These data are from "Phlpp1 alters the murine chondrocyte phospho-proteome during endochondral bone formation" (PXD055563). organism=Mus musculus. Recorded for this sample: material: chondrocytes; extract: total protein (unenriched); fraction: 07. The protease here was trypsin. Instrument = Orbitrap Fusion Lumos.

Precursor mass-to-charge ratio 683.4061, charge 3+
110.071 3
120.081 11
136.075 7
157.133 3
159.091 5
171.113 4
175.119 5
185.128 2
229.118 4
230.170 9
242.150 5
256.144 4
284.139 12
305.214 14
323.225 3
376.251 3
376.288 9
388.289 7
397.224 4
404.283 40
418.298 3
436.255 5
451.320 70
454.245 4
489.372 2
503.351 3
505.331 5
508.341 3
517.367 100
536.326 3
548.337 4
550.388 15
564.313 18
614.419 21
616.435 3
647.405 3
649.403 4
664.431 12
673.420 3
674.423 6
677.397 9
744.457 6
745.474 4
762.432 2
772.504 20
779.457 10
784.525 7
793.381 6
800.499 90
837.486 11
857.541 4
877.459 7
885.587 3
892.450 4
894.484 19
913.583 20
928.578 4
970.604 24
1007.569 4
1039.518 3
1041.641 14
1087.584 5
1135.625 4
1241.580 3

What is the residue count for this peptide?
It contains 13 residues.

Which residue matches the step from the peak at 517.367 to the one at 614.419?
The separation is 97.052, consistent with proline (P) at residue mass 97.053.

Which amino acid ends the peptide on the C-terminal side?
It is lysine (K).

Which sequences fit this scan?
#1 [TMTpro]-VLPWLGAIDDNVK[TMTpro], 0.99

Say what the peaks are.
y1+ = 451.32; y2+ = 550.39; y3+ = 664.43; y4+ = 779.46; y5+ = 894.48; y6+ = 1007.57; y8+ = 1135.63; b1+ = 404.28; b2+ = 517.37; b3+ = 614.42; b4+ = 800.50; b5+ = 913.58; b6+ = 970.60; b7+ = 1041.64; y3-NH3+ = 647.41; y4-NH3+ = 762.43; y5-NH3+ = 877.46; a1+ = 376.29; a2+ = 489.37; a4+ = 772.50; a5+ = 885.59; parent-H2O+++ = 677.40; int AI-CO = 157.13; int LG = 171.11; int AI = 185.13; int ID = 229.12; int LGA = 242.15; int PW-CO = 256.14; int PW = 284.14; int LPW = 397.22; int PWLG = 454.25; Imm-W = 159.09; tag ion = 305.21